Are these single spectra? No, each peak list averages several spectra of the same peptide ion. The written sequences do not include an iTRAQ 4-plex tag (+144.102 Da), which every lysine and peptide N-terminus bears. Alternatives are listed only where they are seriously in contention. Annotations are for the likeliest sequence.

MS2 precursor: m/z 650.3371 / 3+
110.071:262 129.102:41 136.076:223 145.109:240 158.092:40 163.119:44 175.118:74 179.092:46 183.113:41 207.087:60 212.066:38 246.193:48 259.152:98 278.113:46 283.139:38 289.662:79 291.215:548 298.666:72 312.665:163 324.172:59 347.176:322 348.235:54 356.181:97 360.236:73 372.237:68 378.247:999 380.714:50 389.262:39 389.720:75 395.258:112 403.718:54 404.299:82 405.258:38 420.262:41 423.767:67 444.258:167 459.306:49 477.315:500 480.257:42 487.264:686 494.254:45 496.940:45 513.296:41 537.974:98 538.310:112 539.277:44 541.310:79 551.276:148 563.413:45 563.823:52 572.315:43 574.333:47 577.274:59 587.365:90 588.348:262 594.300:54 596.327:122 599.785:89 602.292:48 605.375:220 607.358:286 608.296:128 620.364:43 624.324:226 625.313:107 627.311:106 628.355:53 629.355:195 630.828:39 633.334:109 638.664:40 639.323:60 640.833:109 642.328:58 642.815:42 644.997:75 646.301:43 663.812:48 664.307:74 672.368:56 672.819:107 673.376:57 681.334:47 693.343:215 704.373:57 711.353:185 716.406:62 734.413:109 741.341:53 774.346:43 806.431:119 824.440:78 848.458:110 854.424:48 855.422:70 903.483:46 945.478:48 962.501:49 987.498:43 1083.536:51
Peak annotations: 110.071 H immonium, 136.076 Y immonium, 145.109 whole tag, 259.152 b1, 278.113 internal YN, 291.215 y1, 312.665 b4++, 347.176 b5-H2O++, 356.181 b5++, 360.236 y2-H2O, 372.237 b2, 378.247 y2, 403.718 b6-H2O++, 459.306 y3-H2O, 477.315 y3, 487.264 b3, 494.254 b7++, 551.276 b8++, 587.365 y4-H2O, 588.348 y4-NH3, 596.327 a4, 599.785 b9-NH3++, 605.375 y4, 608.296 b9++, 624.324 b4, 663.812 b10-H2O++, 664.307 b10-NH3++, 672.819 b10++, 693.343 b5-H2O, 711.353 b5, 716.406 y5-H2O, 734.413 y5, 806.431 b6-H2O, 824.440 b6, 848.458 y6, 945.478 y7-NH3, 962.501 y7, 987.498 b7, 1083.536 b8-H2O
Candidate: NIDHSIYNNEQVSK (prob. 99%)
Modified residues: only the fixed ones; Calculated monoisotopic mass: 1947.9894 Da

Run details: The biological material was derived from Plasmodium falciparum. Dissociation method: HCD.